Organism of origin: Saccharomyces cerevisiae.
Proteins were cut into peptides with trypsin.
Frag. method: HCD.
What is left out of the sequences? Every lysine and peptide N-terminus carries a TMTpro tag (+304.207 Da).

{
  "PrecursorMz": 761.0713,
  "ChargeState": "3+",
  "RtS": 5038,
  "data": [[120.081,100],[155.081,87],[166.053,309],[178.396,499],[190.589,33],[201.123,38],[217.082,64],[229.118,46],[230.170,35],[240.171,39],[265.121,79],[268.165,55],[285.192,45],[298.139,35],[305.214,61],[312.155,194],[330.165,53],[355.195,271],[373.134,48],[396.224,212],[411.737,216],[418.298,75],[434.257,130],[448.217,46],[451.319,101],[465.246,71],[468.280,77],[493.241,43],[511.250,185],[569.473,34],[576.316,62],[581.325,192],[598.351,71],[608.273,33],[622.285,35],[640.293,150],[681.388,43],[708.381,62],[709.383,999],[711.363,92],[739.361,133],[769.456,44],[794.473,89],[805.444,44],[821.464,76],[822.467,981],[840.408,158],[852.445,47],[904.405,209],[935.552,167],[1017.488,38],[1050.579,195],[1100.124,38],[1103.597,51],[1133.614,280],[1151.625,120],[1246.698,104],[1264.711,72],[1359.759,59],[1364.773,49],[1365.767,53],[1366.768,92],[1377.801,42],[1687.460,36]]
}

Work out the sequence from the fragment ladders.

Precursor at m/z 761.0713 and 3+, hence neutral mass 2280.192 Da.

The y series goes from the C-terminus, and its starting value is water plus a proton (19.018):
y1 166.053: +147.035 = M(+15.99)
y2 265.121: +99.068 = V
y ion 904.405: +639.284 = an unread stretch
y ion 1017.488: +113.083 = L/I
From the final y ion to the full peptide (MH+): 1263.71 = an unread stretch

We read the b series from the N-terminus, starting from a proton (1.007):
b1 434.257: +433.250 = E with the terminal +304.21
b2 581.325: +147.068 = F
b3 709.383: +128.058 = Q
b4 822.467: +113.084 = L/I
b5 935.552: +113.085 = L/I
b6 1050.579: +115.027 = D
b7 1151.625: +101.046 = T
b8 1264.711: +113.086 = L/I
b9 1377.801: +113.090 = L/I

Combined: EFQLLDTLL<639.284>VM(ox). These steps give only the mass of each gap. L = Leu or Ile.

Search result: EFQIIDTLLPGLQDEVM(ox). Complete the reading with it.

- PGLQDE: calculated 639.286, observed 639.284
Whole peptide: calculated 2280.188 Da, measured 2280.192.

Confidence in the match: 99%
Annotation:
- 166.053: y1
- 265.121: y2
- 904.405: y8
- 1017.488: y9
- 434.257: b1
- 581.325: b2
- 709.383: b3
- 822.467: b4
- 935.552: b5
- 1050.579: b6
- 1151.625: b7
- 1264.711: b8
- 1377.801: b9
- 201.123: y2-CH4SO
- 330.165: y3-CH4SO
- 840.408: y8-CH4SO
- 805.444: b4-NH3
- 1133.614: b7-H2O
- 1246.698: b8-H2O
- 681.388: a3
- 794.473: a4
- 155.081: internal PG
- 217.082: internal DT
- 229.118: internal ID
- 268.165: internal LPG
- 373.134: internal QDE
- 396.224: internal PGLQ
- 511.250: internal PGLQD
- 640.293: internal PGLQDE
- 120.081: F immonium
- 305.214: tag ion